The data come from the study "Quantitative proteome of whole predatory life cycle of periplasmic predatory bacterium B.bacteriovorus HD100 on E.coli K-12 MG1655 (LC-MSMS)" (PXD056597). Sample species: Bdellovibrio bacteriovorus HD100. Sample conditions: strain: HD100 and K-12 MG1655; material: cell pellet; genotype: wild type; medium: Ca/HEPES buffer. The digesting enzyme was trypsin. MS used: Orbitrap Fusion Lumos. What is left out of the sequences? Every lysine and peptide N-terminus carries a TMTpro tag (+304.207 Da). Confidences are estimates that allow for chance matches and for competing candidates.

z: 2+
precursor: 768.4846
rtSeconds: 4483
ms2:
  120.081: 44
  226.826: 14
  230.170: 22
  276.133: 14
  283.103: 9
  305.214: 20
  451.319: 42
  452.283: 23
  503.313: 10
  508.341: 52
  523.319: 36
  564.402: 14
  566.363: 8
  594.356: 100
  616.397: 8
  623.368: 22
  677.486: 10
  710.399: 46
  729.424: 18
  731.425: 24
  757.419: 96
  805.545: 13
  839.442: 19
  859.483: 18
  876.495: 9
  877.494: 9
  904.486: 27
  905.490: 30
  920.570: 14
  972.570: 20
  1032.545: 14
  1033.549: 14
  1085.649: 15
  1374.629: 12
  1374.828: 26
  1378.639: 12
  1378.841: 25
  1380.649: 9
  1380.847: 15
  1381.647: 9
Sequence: TPIQDLLK - 70% / TPIDQLLK - 25%
These differ by one swap of neighbours.
Precursor neutral mass: 1534.955 Da
Fragment annotation for the first candidate:
305.214	intact tag
451.319	y1
503.313	b2
564.402	y2
616.397	b3
677.486	y3
859.483	b5
920.570	y5
972.570	b6
1085.649	b7